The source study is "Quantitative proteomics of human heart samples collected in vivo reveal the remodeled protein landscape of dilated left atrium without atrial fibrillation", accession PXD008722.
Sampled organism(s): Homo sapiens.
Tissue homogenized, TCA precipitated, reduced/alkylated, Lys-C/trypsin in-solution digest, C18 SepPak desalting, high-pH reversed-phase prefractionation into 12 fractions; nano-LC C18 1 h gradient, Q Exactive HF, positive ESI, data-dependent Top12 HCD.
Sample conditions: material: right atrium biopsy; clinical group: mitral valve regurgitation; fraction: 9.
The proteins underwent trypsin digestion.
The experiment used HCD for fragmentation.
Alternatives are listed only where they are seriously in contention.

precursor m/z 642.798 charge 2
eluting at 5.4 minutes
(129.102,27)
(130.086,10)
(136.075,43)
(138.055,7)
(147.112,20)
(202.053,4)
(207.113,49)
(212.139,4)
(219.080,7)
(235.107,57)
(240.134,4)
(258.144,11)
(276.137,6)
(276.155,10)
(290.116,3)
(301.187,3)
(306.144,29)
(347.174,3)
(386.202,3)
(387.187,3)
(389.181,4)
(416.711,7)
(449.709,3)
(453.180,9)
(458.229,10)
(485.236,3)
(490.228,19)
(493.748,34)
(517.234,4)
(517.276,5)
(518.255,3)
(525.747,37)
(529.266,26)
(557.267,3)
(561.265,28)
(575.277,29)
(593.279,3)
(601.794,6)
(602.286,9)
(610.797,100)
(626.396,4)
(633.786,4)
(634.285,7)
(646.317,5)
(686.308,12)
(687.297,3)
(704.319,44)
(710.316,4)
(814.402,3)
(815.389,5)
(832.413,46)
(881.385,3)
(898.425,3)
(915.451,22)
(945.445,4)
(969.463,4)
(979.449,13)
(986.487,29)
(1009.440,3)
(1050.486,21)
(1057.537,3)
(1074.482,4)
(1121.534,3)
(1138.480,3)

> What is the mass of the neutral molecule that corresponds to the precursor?
The expression (m/z − 1.00728) × 2 evaluates to 1283.581 Da.

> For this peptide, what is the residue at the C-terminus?
Lysine, symbol K.

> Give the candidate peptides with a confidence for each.
YAAM(+15.99)KEGNQEK (prob. 99%)

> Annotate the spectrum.
y1-H2O 129.10 | y1-NH3 130.09 | imm Y 136.08 | y1 147.11 | a2 207.11 | internal AM(+15.99) 219.08 | b2 235.11 | y2-H2O 258.14 | internal M(+15.99)K 276.14 | y2 276.16 | internal AAM(+15.99) 290.12 | b3 306.14 | internal AM(+15.99)K 347.17 | y3-H2O 386.20 | y3-NH3 387.19 | b4-CH4SO 389.18 | y7²⁺ 416.71 | b4 453.18 | y8-CH4SO²⁺ 458.23 | y8²⁺ 490.23 | y9-CH4SO²⁺ 493.75 | y9-NH3²⁺ 517.23 | b5-CH4SO 517.28 | y4 518.26 | y9²⁺ 525.75 | y10-CH4SO²⁺ 529.27 | y5-H2O 557.27 | y10²⁺ 561.27 | y5 575.28 | parent-CH4SO²⁺ 610.80 | parent-H2O²⁺ 633.79 | parent-NH3²⁺ 634.29 | b6-CH4SO 646.32 | y6-H2O 686.31 | y6-NH3 687.30 | y6 704.32 | b6 710.32 | y7-H2O 814.40 | y7-NH3 815.39 | y7 832.41 | b8 881.39 | y8-CH4SO 915.45 | b9-CH4SO 945.45 | y8 979.45 | y9-CH4SO 986.49 | b9 1009.44 | y9 1050.49 | b10-CH4SO 1074.48 | b10 1138.48